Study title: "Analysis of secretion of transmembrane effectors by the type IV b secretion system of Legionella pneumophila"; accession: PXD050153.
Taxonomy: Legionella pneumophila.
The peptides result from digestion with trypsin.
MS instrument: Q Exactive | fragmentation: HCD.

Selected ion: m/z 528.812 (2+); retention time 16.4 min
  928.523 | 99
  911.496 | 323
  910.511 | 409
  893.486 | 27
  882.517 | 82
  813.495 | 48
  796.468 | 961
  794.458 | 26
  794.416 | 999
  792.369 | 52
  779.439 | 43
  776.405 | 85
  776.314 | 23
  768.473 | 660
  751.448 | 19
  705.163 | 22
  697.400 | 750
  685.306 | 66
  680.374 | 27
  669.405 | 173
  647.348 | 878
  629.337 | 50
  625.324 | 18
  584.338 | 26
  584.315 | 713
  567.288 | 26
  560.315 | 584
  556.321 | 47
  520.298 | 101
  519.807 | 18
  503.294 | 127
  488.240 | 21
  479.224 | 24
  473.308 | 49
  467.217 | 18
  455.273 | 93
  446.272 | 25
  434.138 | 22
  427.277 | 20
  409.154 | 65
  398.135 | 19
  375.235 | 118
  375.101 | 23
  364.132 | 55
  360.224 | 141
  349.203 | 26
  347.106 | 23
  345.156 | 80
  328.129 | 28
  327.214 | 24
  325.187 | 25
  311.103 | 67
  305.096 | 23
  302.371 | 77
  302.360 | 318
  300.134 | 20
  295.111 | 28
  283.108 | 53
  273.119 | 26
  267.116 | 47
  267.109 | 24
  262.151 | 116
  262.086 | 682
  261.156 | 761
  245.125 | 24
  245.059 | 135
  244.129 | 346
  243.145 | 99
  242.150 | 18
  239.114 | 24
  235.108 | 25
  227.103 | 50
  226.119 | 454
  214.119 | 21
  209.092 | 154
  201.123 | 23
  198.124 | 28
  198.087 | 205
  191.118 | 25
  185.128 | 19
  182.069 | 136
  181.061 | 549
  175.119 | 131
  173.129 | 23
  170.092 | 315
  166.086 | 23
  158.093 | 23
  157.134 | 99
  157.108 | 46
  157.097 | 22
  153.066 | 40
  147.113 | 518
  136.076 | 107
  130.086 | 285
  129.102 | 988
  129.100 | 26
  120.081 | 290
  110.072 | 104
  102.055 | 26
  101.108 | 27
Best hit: RGLQELVNK
P(correct): 0.99
Molecular formula: C45H81N15O14; Explained intensity: 47%; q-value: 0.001; Protein: Small ribosomal subunit protein uS15 (rpsO, Q5ZRV7); Location: 54-62; Neutral mass: 1055.609 Da; Residues the ladder does not order: R1-L3
Annotated peaks:
- y1, 147.113
- y2, 261.156
- y3, 360.224
- y4, 473.308
- b3, 327.214
- b4, 455.273
- b5, 584.315
- b6, 697.400
- b6(2+), 349.203
- b7, 796.468
- b8, 910.511
- y1-H2O, 129.102
- y1-NH3, 130.086
- y2-H2O, 243.145
- y2-NH3, 244.129
- y5-H2O, 584.338
- b5-NH3, 567.288
- b6-NH3, 680.374
- b7-NH3, 779.439
- b8-NH3, 893.486
- a4, 427.277
- a5, 556.321
- a6, 669.405
- a7, 768.473
- a8, 882.517
- p-H2O(2+), 519.807
- p-NH3(2+), 520.298
- immonium K, 101.108
- immonium E, 102.055